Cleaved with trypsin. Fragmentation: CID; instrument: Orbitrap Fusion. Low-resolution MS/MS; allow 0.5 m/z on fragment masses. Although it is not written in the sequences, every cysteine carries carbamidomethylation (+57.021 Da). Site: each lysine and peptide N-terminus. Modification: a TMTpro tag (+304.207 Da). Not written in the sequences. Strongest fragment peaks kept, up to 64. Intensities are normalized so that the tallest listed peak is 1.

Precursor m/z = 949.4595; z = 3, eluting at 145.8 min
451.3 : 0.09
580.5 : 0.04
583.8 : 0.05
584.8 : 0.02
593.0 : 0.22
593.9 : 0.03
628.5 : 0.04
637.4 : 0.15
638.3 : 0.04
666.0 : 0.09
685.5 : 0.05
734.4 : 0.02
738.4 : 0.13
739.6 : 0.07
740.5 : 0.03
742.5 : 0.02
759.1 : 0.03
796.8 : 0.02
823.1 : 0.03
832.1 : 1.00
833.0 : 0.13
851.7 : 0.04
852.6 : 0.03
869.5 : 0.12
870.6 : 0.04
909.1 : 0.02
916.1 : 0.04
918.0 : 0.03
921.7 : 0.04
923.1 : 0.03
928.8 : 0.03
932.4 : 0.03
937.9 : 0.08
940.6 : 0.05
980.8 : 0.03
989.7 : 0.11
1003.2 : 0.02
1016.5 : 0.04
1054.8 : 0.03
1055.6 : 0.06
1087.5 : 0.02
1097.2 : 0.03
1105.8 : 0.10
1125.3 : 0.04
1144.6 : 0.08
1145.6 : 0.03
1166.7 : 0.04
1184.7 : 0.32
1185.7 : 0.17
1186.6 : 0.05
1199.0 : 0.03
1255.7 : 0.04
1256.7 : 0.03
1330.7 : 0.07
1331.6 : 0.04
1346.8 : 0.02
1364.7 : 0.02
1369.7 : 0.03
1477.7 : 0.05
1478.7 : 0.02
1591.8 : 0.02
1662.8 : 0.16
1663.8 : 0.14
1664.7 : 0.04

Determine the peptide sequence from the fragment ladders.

Charge 3+ and m/z 949.4595 put the neutral mass of the precursor at 2845.357 Da.

The y series is read from the C-terminus and starts from water plus a proton (19.018):
y1 451.3: +432.3 = K(+304.21)
y2 580.5: +129.2 = E
y3 637.4: +56.9 = G
y4 738.4: +101.0 = T
y5 869.5: +131.1 = M
y6 940.6: +71.1 = A
y7 1087.5: +146.9 = F
y8 1184.7: +97.2 = P
y9 1255.7: +71.0 = A
y10 1369.7: +114.0 = N
End of the y ladder to MH+: 1476.7 = a gap that this step does not resolve

Here is the b series, read from the N-terminus and starting from a proton (1.007):
b? 1016.5: +1015.5 = a gap that this step does not resolve
b? 1144.6: +128.1 = Q
b? 1330.7: +186.1 = W
b? 1477.7: +147.0 = F
b? 1591.8: +114.1 = N
b? 1662.8: +71.0 = A

These singly charged ions give only part of the sequence: [1015.5]QWFNAPFAMTGEK.

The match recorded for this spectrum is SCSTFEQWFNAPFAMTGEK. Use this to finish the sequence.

The gap of 1015.5 is [TMTpro]-SC[Carbamidomethyl]STFE, calculated 1015.461.
The peptide's calculated mass is 2845.370 Da.

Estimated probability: 0.99
Marked peaks: b11++ = 832.1 | y8 = 1184.7 | y8++ = 593.0 | y8 iso1 = 1185.7 | b11 = 1662.8 | y3 = 637.4 | b11 iso1 = 1663.8 | y4 = 738.4 | y5 = 869.5 | b14++ = 989.7 | b16++ = 1105.8 | b8++ = 666.0 | y1 = 451.3 | b7 = 1144.6 | b8 = 1330.7 | y6 = 940.6 | b9 = 1477.7 | y10++ = 685.5 | y2 = 580.5 | y5 iso1 = 870.6 | y3 iso1 = 638.3 | b6 = 1016.5 | y13++ = 916.1 | y9 = 1255.7 | y9++ = 628.5 | y8-H2O = 1166.7 | b8 iso1 = 1331.6 | b7 iso1 = 1145.6 | y9 iso1 = 1256.7 | y10 = 1369.7 | y11++ = 759.1 | b11-H2O++ = 823.1 | b9 iso1 = 1478.7 | b10 = 1591.8 | y7 = 1087.5